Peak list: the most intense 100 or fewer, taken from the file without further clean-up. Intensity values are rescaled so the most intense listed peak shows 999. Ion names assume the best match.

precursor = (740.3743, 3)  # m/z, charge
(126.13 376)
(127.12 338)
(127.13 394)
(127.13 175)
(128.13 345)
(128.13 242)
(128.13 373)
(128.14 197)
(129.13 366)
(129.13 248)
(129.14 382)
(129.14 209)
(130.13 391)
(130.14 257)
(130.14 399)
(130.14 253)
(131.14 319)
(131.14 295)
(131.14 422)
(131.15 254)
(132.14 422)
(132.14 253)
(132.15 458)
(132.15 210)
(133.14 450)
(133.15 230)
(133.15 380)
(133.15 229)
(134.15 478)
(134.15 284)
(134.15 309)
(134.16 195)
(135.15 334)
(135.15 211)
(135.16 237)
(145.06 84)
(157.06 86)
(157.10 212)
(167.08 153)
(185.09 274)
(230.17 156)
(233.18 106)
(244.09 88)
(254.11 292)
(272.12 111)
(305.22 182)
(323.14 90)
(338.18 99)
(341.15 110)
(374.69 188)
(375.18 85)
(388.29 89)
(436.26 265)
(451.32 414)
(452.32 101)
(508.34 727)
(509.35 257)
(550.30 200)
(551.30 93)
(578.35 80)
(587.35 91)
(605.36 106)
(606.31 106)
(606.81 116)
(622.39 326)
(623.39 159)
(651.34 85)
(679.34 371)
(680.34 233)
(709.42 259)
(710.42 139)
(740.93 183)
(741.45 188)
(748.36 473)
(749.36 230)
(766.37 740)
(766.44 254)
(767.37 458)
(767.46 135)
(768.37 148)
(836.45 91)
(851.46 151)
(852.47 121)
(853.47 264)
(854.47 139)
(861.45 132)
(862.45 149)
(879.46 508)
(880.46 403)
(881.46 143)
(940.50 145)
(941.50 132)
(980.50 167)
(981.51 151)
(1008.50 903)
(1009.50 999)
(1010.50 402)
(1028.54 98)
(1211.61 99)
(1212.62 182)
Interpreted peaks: 451.32 (y1); 508.34 (y2); 622.39 (y3); 709.42 (y4); 766.44 (y5); 853.47 (y6); 940.50 (y7); 1211.61 (y10); 606.31 (y10(2+)); 436.26 (b1); 550.30 (b2); 679.34 (b3); 766.37 (b4); 879.46 (b5); 1008.50 (b6); 605.36 (y3-NH3); 836.45 (y6-NH3); 748.36 (b4-H2O); 861.45 (b5-H2O); 651.34 (a3); 851.46 (a5); 980.50 (a6); 145.06 (int SG); 157.10 (int PS-CO); 167.08 (int PS-H2O); 185.09 (int PS); 244.09 (int NE); 254.11 (int PSS-H2O); 272.12 (int PSS); 305.22 (intact tag); 126.13 (reporter ion); 127.12 (reporter ion); 127.13 (reporter ion); 127.13 (reporter ion); 128.13 (reporter ion); 128.13 (reporter ion); 128.13 (reporter ion); 128.14 (reporter ion); 129.13 (reporter ion); 129.13 (reporter ion); 129.14 (reporter ion); 129.14 (reporter ion); 130.13 (reporter ion); 130.14 (reporter ion); 130.14 (reporter ion); 130.14 (reporter ion); 131.14 (reporter ion); 131.14 (reporter ion); 131.14 (reporter ion); 131.15 (reporter ion); 132.14 (reporter ion); 132.14 (reporter ion); 132.15 (reporter ion); 132.15 (reporter ion); 133.14 (reporter ion); 133.15 (reporter ion); 133.15 (reporter ion); 133.15 (reporter ion); 134.15 (reporter ion); 134.15 (reporter ion); 134.15 (reporter ion); 134.16 (reporter ion); 135.15 (reporter ion); 135.15 (reporter ion); 135.16 (reporter ion); 452.32 (y1 M+1); 509.35 (y2 M+1); 551.30 (b2 M+1); 606.81 (y10(2+) M+1); 623.39 (y3 M+1); 680.34 (b3 M+1); 710.42 (y4 M+1); 767.37 (b4 M+1); 768.37 (b4 M+2); 852.47 (a5 M+1); 854.47 (y6 M+1); 880.46 (b5 M+1); 881.46 (b5 M+2); 941.50 (y7 M+1); 981.51 (a6 M+1); 1009.50 (b6 M+1); 1010.50 (b6 M+2)
Leading candidate: (+304.21)-MNESLEPSSSSGSNGK(+304.21), near certain
Elemental formula: C78[13C]14H153N21[15N]4O35S
Intensity explained: 91%
Bonds covered: 13 of 15
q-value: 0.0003
Protein match: Ras-related protein Rab-3D (RAB3D, O95716)
Species: Homo sapiens
Measured neutral mass: 2218.101 Da
Order not fixed by the main ion series: P7-S9

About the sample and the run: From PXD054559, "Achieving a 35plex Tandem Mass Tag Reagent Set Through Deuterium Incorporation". The sample was sourced from Homo sapiens. Experimental condition: material: cells. Digest: trypsin. Precursors were fragmented using HCD.